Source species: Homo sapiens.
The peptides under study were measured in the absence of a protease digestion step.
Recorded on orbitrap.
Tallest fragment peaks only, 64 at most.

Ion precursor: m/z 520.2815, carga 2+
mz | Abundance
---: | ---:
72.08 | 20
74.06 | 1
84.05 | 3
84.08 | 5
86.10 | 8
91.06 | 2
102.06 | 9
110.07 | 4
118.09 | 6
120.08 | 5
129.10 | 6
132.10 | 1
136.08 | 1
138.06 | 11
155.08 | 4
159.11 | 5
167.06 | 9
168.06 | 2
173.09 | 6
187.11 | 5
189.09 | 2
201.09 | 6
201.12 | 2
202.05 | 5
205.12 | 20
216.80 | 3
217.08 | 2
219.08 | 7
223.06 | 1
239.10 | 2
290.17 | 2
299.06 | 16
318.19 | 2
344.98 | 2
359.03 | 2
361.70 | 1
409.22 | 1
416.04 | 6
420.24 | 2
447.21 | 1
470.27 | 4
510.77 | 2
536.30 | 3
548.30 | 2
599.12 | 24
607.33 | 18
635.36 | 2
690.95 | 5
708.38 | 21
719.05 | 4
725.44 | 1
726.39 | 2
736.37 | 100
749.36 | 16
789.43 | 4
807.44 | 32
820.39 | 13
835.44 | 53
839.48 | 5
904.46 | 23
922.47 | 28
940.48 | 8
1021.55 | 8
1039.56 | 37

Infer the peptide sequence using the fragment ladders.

The precursor sits at m/z 520.2815 with charge 2+, so the neutral mass is 1038.548 Da.

y ions in order from the C-terminus, measured from water plus a proton (19.018):
y1 118.09: +99.07 = V
y2 205.12: +87.03 = S
y? 726.39: +521.27 = a gap that this step does not resolve
y? 839.48: +113.09 = L/I
From the end of the y ladder to the whole peptide (MH+): 200.08 = a gap, perhaps A + E, or C + P

b series from the N-terminal end, starting value H+ (1.007):
b2 201.09: +200.08 = a gap, perhaps A + E
b4 470.27: +269.18 = a gap, perhaps L/I + R
b5 607.33: +137.06 = H
b6 736.37: +129.04 = E
b7 835.44: +99.07 = V
b8 922.47: +87.03 = S
Remainder from the last b ion to MH+ minus water: 99.08 = V

Across the two ladders, b 470.27 to the complement of y 726.39: 156.10 = R

Partial sequence: [gap 200.08]LRHEVSV. Mass does not tell L from I, so L stands for either.

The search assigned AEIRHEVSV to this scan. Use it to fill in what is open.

200.08 Da is AE, whose residues add up to 200.080.
Whole peptide: calculated 1038.546 Da, measured 1038.548.

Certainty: 0.99
Fragment ions: y1 (118.09), y2 (205.12), y6 (726.39), y7 (839.48), y7^2+ (420.24), b2 (201.09), b4 (470.27), b5 (607.33), b6 (736.37), b7 (835.44), b8 (922.47), y2-H2O (187.11), y6-H2O (708.38), b7-H2O^2+ (409.22), a2 (173.09), precursor (1039.56), internal EIRH (536.30), Imm-V (72.08), Imm-E-H2O (84.05), Imm-L/I (86.10), Imm-E (102.06), Imm-H (110.07)